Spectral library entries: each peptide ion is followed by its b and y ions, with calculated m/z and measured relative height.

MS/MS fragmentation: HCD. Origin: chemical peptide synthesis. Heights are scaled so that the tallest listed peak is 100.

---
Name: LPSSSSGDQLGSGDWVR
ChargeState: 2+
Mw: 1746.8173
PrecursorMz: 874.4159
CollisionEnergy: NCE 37
peaks:
  - {mz: 175.119, intensity: 45, ion: "y1"}
  - {mz: 211.144, intensity: 29, ion: "b2"}
  - {mz: 274.187, intensity: 10, ion: "y2"}
  - {mz: 298.176, intensity: 13, ion: "b3"}
  - {mz: 385.208, intensity: 6, ion: "b4"}
  - {mz: 460.267, intensity: 99, ion: "y3"}
  - {mz: 472.240, intensity: 2, ion: "b5"}
  - {mz: 559.272, intensity: 2, ion: "b6"}
  - {mz: 575.294, intensity: 6, ion: "y4"}
  - {mz: 632.315, intensity: 17, ion: "y5"}
  - {mz: 719.347, intensity: 19, ion: "y6"}
  - {mz: 731.321, intensity: 5, ion: "b8"}
  - {mz: 776.369, intensity: 100, ion: "y7"}
  - {mz: 817.874, intensity: 7, ion: "y16++"}
  - {mz: 859.379, intensity: 4, ion: "b9"}
  - {mz: 889.453, intensity: 47, ion: "y8"}
  - {mz: 972.463, intensity: 1, ion: "b10"}
  - {mz: 1017.511, intensity: 60, ion: "y9"}
  - {mz: 1116.517, intensity: 1, ion: "b12"}
  - {mz: 1132.538, intensity: 16, ion: "y10"}
  - {mz: 1189.560, intensity: 36, ion: "y11"}
  - {mz: 1276.592, intensity: 37, ion: "y12"}
  - {mz: 1288.565, intensity: 1, ion: "b14"}
  - {mz: 1363.624, intensity: 26, ion: "y13"}
  - {mz: 1450.656, intensity: 24, ion: "y14"}
  - {mz: 1537.688, intensity: 39, ion: "y15"}
  - {mz: 1634.740, intensity: 5, ion: "y16"}

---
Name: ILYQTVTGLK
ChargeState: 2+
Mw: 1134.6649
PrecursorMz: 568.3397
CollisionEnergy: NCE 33
peaks:
  - {mz: 147.113, intensity: 10, ion: "y1"}
  - {mz: 227.175, intensity: 34, ion: "b2"}
  - {mz: 260.197, intensity: 3, ion: "y2"}
  - {mz: 317.218, intensity: 13, ion: "y3"}
  - {mz: 418.266, intensity: 28, ion: "y4"}
  - {mz: 455.256, intensity: 5, ion: "y8++"}
  - {mz: 517.334, intensity: 12, ion: "y5"}
  - {mz: 618.382, intensity: 45, ion: "y6"}
  - {mz: 746.441, intensity: 34, ion: "y7"}
  - {mz: 909.504, intensity: 100, ion: "y8"}
  - {mz: 1022.588, intensity: 23, ion: "y9"}

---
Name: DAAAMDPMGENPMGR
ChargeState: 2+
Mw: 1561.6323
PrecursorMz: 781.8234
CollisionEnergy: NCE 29
peaks:
  - {mz: 175.119, intensity: 3, ion: "y1"}
  - {mz: 187.071, intensity: 22, ion: "b2"}
  - {mz: 232.140, intensity: 5, ion: "y2"}
  - {mz: 258.108, intensity: 56, ion: "b3"}
  - {mz: 329.146, intensity: 38, ion: "b4"}
  - {mz: 363.181, intensity: 1, ion: "y3"}
  - {mz: 460.186, intensity: 3, ion: "b5"}
  - {mz: 460.234, intensity: 11, ion: "y4"}
  - {mz: 494.721, intensity: 18, ion: "y9++"}
  - {mz: 552.234, intensity: 4, ion: "y10++"}
  - {mz: 574.277, intensity: 12, ion: "y5"}
  - {mz: 617.754, intensity: 1, ion: "y11++"}
  - {mz: 672.266, intensity: 1, ion: "b7"}
  - {mz: 703.319, intensity: 4, ion: "y6"}
  - {mz: 760.341, intensity: 15, ion: "y7"}
  - {mz: 803.306, intensity: 1, ion: "b8"}
  - {mz: 891.381, intensity: 5, ion: "y8"}
  - {mz: 988.434, intensity: 100, ion: "y9"}
  - {mz: 1103.461, intensity: 32, ion: "y10"}
  - {mz: 1234.501, intensity: 15, ion: "y11"}
  - {mz: 1305.538, intensity: 5, ion: "y12"}

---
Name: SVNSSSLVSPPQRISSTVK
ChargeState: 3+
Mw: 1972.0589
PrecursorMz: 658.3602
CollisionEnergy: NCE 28
peaks:
  - {mz: 147.113, intensity: 8, ion: "y1"}
  - {mz: 187.108, intensity: 31, ion: "b2"}
  - {mz: 246.181, intensity: 3, ion: "y2"}
  - {mz: 301.151, intensity: 12, ion: "b3"}
  - {mz: 388.183, intensity: 5, ion: "b4"}
  - {mz: 508.298, intensity: 1, ion: "y9++"}
  - {mz: 521.293, intensity: 1, ion: "y5"}
  - {mz: 556.825, intensity: 30, ion: "y10++"}
  - {mz: 562.247, intensity: 1, ion: "b6"}
  - {mz: 600.341, intensity: 43, ion: "y11++"}
  - {mz: 649.875, intensity: 42, ion: "y12++"}
  - {mz: 675.331, intensity: 2, ion: "b7"}
  - {mz: 706.417, intensity: 24, ion: "y13++"}
  - {mz: 749.933, intensity: 52, ion: "y14++"}
  - {mz: 774.399, intensity: 1, ion: "b8"}
  - {mz: 793.449, intensity: 48, ion: "y15++"}
  - {mz: 836.965, intensity: 42, ion: "y16++"}
  - {mz: 861.431, intensity: 1, ion: "b9"}
  - {mz: 893.987, intensity: 100, ion: "y17++"}
  - {mz: 1015.589, intensity: 3, ion: "y9"}
  - {mz: 1112.642, intensity: 11, ion: "y10"}
  - {mz: 1199.674, intensity: 9, ion: "y11"}
  - {mz: 1298.743, intensity: 2, ion: "y12"}
  - {mz: 1498.859, intensity: 1, ion: "y14"}

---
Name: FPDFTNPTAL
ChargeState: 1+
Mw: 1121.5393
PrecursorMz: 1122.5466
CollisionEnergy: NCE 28
peaks:
  - {mz: 245.128, intensity: 4, ion: "b2"}
  - {mz: 304.187, intensity: 4, ion: "y3"}
  - {mz: 360.155, intensity: 30, ion: "b3"}
  - {mz: 401.239, intensity: 65, ion: "y4"}
  - {mz: 507.224, intensity: 15, ion: "b4"}
  - {mz: 515.282, intensity: 19, ion: "y5"}
  - {mz: 608.271, intensity: 24, ion: "b5"}
  - {mz: 722.314, intensity: 100, ion: "b6"}
  - {mz: 763.398, intensity: 4, ion: "y7"}
  - {mz: 819.367, intensity: 9, ion: "b7"}
  - {mz: 920.415, intensity: 17, ion: "b8"}
  - {mz: 975.478, intensity: 9, ion: "y9"}
  - {mz: 991.452, intensity: 32, ion: "b9"}

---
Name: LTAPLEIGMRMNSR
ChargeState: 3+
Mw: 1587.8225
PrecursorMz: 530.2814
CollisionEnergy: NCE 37
peaks:
  - {mz: 175.119, intensity: 52, ion: "y1"}
  - {mz: 215.139, intensity: 30, ion: "b2"}
  - {mz: 426.202, intensity: 5, ion: "y7++"}
  - {mz: 482.744, intensity: 33, ion: "y8++"}
  - {mz: 507.234, intensity: 6, ion: "y4"}
  - {mz: 547.266, intensity: 34, ion: "y9++"}
  - {mz: 603.808, intensity: 36, ion: "y10++"}
  - {mz: 607.325, intensity: 3, ion: "b11++"}
  - {mz: 652.334, intensity: 100, ion: "y11++"}
  - {mz: 664.347, intensity: 3, ion: "b12++"}
  - {mz: 687.853, intensity: 72, ion: "y12++"}
  - {mz: 738.377, intensity: 30, ion: "y13++"}

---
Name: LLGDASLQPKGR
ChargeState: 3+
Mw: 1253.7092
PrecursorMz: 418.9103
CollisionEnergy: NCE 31
peaks:
  - {mz: 175.119, intensity: 10, ion: "y1"}
  - {mz: 227.175, intensity: 13, ion: "b2"}
  - {mz: 229.148, intensity: 1, ion: "y4++"}
  - {mz: 232.140, intensity: 8, ion: "y2"}
  - {mz: 293.177, intensity: 1, ion: "y5++"}
  - {mz: 349.719, intensity: 5, ion: "y6++"}
  - {mz: 360.235, intensity: 3, ion: "y3"}
  - {mz: 393.235, intensity: 14, ion: "y7++"}
  - {mz: 428.754, intensity: 29, ion: "y8++"}
  - {mz: 457.288, intensity: 100, ion: "y4"}
  - {mz: 470.261, intensity: 1, ion: "b5"}
  - {mz: 486.267, intensity: 10, ion: "y9++"}
  - {mz: 514.778, intensity: 57, ion: "y10++"}
  - {mz: 571.320, intensity: 15, ion: "y11++"}
  - {mz: 585.347, intensity: 34, ion: "y5"}
  - {mz: 698.431, intensity: 19, ion: "y6"}
  - {mz: 785.463, intensity: 19, ion: "y7"}
  - {mz: 856.500, intensity: 6, ion: "y8"}
  - {mz: 971.527, intensity: 2, ion: "y9"}
  - {mz: 1028.548, intensity: 3, ion: "y10"}

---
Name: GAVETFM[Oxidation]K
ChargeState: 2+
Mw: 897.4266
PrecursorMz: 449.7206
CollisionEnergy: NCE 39
peaks:
  - {mz: 129.066, intensity: 45, ion: "b2"}
  - {mz: 147.113, intensity: 39, ion: "y1"}
  - {mz: 228.134, intensity: 18, ion: "b3"}
  - {mz: 294.148, intensity: 100, ion: "y2"}
  - {mz: 441.217, intensity: 33, ion: "y3"}
  - {mz: 542.264, intensity: 41, ion: "y4"}
  - {mz: 671.307, intensity: 26, ion: "y5"}
  - {mz: 770.375, intensity: 5, ion: "y6"}

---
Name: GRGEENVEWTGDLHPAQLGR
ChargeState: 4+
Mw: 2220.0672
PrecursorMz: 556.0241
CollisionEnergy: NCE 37
peaks:
  - {mz: 175.119, intensity: 4, ion: "y1"}
  - {mz: 214.130, intensity: 2, ion: "b2"}
  - {mz: 232.140, intensity: 3, ion: "y2"}
  - {mz: 265.122, intensity: 4, ion: "b5++"}
  - {mz: 271.151, intensity: 1, ion: "b3"}
  - {mz: 321.190, intensity: 5, ion: "y6++"}
  - {mz: 322.143, intensity: 3, ion: "b6++"}
  - {mz: 345.224, intensity: 4, ion: "y3"}
  - {mz: 371.678, intensity: 3, ion: "b7++"}
  - {mz: 389.720, intensity: 8, ion: "y7++"}
  - {mz: 400.194, intensity: 5, ion: "b4"}
  - {mz: 446.262, intensity: 4, ion: "y8++"}
  - {mz: 473.283, intensity: 5, ion: "y4"}
  - {mz: 503.775, intensity: 2, ion: "y9++"}
  - {mz: 529.237, intensity: 14, ion: "b5"}
  - {mz: 529.239, intensity: 14, ion: "b9++"}
  - {mz: 532.286, intensity: 11, ion: "y10++"}
  - {mz: 544.320, intensity: 7, ion: "y5"}
  - {mz: 582.810, intensity: 19, ion: "y11++"}
  - {mz: 641.373, intensity: 100, ion: "y6"}
  - {mz: 643.279, intensity: 50, ion: "b6"}
  - {mz: 675.849, intensity: 9, ion: "y12++"}
  - {mz: 740.371, intensity: 2, ion: "y13++"}
  - {mz: 742.348, intensity: 13, ion: "b7"}
  - {mz: 778.432, intensity: 13, ion: "y7"}
  - {mz: 871.390, intensity: 14, ion: "b8"}
  - {mz: 891.516, intensity: 4, ion: "y8"}
  - {mz: 1006.543, intensity: 1, ion: "y9"}
  - {mz: 1063.564, intensity: 5, ion: "y10"}
  - {mz: 1164.612, intensity: 3, ion: "y11"}

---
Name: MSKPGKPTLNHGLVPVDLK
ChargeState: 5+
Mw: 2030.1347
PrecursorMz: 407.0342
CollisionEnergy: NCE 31
peaks:
  - {mz: 147.113, intensity: 58, ion: "y1"}
  - {mz: 219.080, intensity: 6, ion: "b2"}
  - {mz: 260.197, intensity: 72, ion: "y2"}
  - {mz: 286.176, intensity: 15, ion: "y5++"}
  - {mz: 315.176, intensity: 4, ion: "b6++"}
  - {mz: 347.175, intensity: 7, ion: "b3"}
  - {mz: 375.224, intensity: 67, ion: "y3"}
  - {mz: 397.882, intensity: 32, ion: "b11+++"}
  - {mz: 416.889, intensity: 100, ion: "b12+++"}
  - {mz: 454.583, intensity: 36, ion: "b13+++"}
  - {mz: 474.292, intensity: 21, ion: "y4"}
  - {mz: 487.606, intensity: 6, ion: "b14+++"}
  - {mz: 501.249, intensity: 2, ion: "b5"}
  - {mz: 527.789, intensity: 6, ion: "b10++"}
  - {mz: 571.345, intensity: 28, ion: "y5"}
  - {mz: 596.319, intensity: 5, ion: "b11++"}
  - {mz: 602.856, intensity: 3, ion: "y11++"}
  - {mz: 624.830, intensity: 71, ion: "b12++"}
  - {mz: 629.344, intensity: 8, ion: "b6"}
  - {mz: 681.372, intensity: 49, ion: "b13++"}
  - {mz: 730.906, intensity: 7, ion: "b14++"}
  - {mz: 827.444, intensity: 2, ion: "b8"}
  - {mz: 886.480, intensity: 2, ion: "b17++"}

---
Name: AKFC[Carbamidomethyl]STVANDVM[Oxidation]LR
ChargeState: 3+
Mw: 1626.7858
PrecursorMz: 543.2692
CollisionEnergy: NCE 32
peaks:
  - {mz: 175.119, intensity: 49, ion: "y1"}
  - {mz: 200.139, intensity: 22, ion: "b2"}
  - {mz: 267.657, intensity: 6, ion: "y4++"}
  - {mz: 288.203, intensity: 25, ion: "y2"}
  - {mz: 347.208, intensity: 5, ion: "b3"}
  - {mz: 348.163, intensity: 5, ion: "b6++"}
  - {mz: 382.192, intensity: 10, ion: "y6++"}
  - {mz: 397.697, intensity: 5, ion: "b7++"}
  - {mz: 417.711, intensity: 6, ion: "y7++"}
  - {mz: 435.238, intensity: 92, ion: "y3"}
  - {mz: 490.237, intensity: 4, ion: "b9++"}
  - {mz: 507.238, intensity: 26, ion: "b4"}
  - {mz: 534.307, intensity: 85, ion: "y4"}
  - {mz: 594.270, intensity: 9, ion: "b5"}
  - {mz: 649.334, intensity: 91, ion: "y5"}
  - {mz: 695.318, intensity: 70, ion: "b6"}
  - {mz: 763.377, intensity: 100, ion: "y6"}
  - {mz: 794.387, intensity: 47, ion: "b7"}
  - {mz: 834.414, intensity: 66, ion: "y7"}
  - {mz: 865.424, intensity: 15, ion: "b8"}
  - {mz: 933.482, intensity: 13, ion: "y8"}
  - {mz: 979.467, intensity: 5, ion: "b9"}
  - {mz: 1094.494, intensity: 8, ion: "b10"}
  - {mz: 1121.562, intensity: 4, ion: "y10"}

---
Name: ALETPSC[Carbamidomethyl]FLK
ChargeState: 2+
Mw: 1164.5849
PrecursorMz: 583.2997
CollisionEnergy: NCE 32
peaks:
  - {mz: 147.113, intensity: 9, ion: "y1"}
  - {mz: 185.128, intensity: 75, ion: "b2"}
  - {mz: 260.197, intensity: 4, ion: "y2"}
  - {mz: 314.171, intensity: 14, ion: "b3"}
  - {mz: 376.194, intensity: 37, ion: "y6++"}
  - {mz: 407.265, intensity: 9, ion: "y3"}
  - {mz: 415.219, intensity: 6, ion: "b4"}
  - {mz: 426.718, intensity: 4, ion: "y7++"}
  - {mz: 567.296, intensity: 9, ion: "y4"}
  - {mz: 654.328, intensity: 14, ion: "y5"}
  - {mz: 751.381, intensity: 100, ion: "y6"}
  - {mz: 852.428, intensity: 43, ion: "y7"}
  - {mz: 981.471, intensity: 43, ion: "y8"}
  - {mz: 1094.555, intensity: 1, ion: "y9"}

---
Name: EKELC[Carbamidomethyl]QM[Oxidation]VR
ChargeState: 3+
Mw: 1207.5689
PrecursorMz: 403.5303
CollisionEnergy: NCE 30
peaks:
  - {mz: 175.119, intensity: 74, ion: "y1"}
  - {mz: 211.115, intensity: 2, ion: "y3++"}
  - {mz: 258.145, intensity: 7, ion: "b2"}
  - {mz: 274.187, intensity: 100, ion: "y2"}
  - {mz: 275.144, intensity: 2, ion: "y4++"}
  - {mz: 355.160, intensity: 15, ion: "y5++"}
  - {mz: 387.187, intensity: 12, ion: "b3"}
  - {mz: 421.223, intensity: 91, ion: "y3"}
  - {mz: 540.270, intensity: 7, ion: "y8++"}
  - {mz: 549.281, intensity: 78, ion: "y4"}
  - {mz: 660.302, intensity: 5, ion: "b5"}
  - {mz: 709.312, intensity: 11, ion: "y5"}
  - {mz: 822.396, intensity: 2, ion: "y6"}
  - {mz: 935.396, intensity: 1, ion: "b7"}
  - {mz: 951.439, intensity: 2, ion: "y7"}